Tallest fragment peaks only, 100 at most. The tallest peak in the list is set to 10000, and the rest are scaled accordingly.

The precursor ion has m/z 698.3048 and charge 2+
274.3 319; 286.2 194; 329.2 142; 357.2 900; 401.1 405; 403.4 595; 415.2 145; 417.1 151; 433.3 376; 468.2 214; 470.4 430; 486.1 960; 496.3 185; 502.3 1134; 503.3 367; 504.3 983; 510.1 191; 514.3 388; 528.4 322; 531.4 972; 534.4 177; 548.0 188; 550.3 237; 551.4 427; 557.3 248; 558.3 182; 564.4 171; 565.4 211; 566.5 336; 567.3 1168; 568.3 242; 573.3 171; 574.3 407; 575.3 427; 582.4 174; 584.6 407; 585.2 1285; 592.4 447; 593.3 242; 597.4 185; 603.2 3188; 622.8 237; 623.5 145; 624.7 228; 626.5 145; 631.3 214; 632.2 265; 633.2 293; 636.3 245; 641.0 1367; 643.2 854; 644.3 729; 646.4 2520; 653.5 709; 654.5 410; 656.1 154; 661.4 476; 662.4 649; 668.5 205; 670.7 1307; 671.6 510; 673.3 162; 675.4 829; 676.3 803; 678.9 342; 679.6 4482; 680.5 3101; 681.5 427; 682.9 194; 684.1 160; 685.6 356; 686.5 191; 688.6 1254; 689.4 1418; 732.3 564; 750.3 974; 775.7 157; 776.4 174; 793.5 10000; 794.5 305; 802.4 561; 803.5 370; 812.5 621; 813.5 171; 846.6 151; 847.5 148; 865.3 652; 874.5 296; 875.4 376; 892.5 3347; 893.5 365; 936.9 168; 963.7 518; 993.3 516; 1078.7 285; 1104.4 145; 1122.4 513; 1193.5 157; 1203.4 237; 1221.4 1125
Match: SDDDAVFDQEVR (firm, 99%)
PTMs: none; Precursor error: +0.0 ppm; Share of listed intensity explained: 47%; Bond coverage: 9 of 11; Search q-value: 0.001; From protein: 3-isopropylmalate dehydratase large subunit (leuC, Q8A6L7); Position in protein: 266-277; Organism: Bacteroides thetaiotaomicron; Observed mass: 1394.595 Da
Marked peaks: [(274.3, "y2"), (403.4, "y3"), (433.3, "b4"), (486.1, "b5-H2O"), (504.3, "b5"), (514.3, "y4-NH3"), (531.4, "y4"), (585.2, "b6-H2O"), (603.2, "b6"), (646.4, "y5"), (689.4, "p-H2O++"), (732.3, "b7-H2O"), (750.3, "b7"), (793.5, "y6"), (794.5, "y6 M+1"), (865.3, "b8"), (874.5, "y7-H2O"), (875.4, "y7-NH3"), (892.5, "y7"), (893.5, "y7 M+1"), (1078.7, "y9"), (1122.4, "b10"), (1203.4, "b11-H2O"), (1221.4, "b11")]

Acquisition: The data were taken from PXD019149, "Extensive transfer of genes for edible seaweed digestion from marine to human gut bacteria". The sample analysed here came from Bacteroides thetaiotaomicron. Bacteroides thetaiotaomicron strain 3731 was grown on seaweed-derived carrageenan or galactose as the sole carbon source, in triplicate. Soluble, secreted and membrane proteomes were enriched and analysed by LC-MS/MS to find proteins used in seaweed polysaccharide degradation. Experimental condition: strain: 3731. Enzyme: trypsin. These spectra were measured on LTQ Orbitrap Classic. Fragment m/z values are accurate only to about 0.5.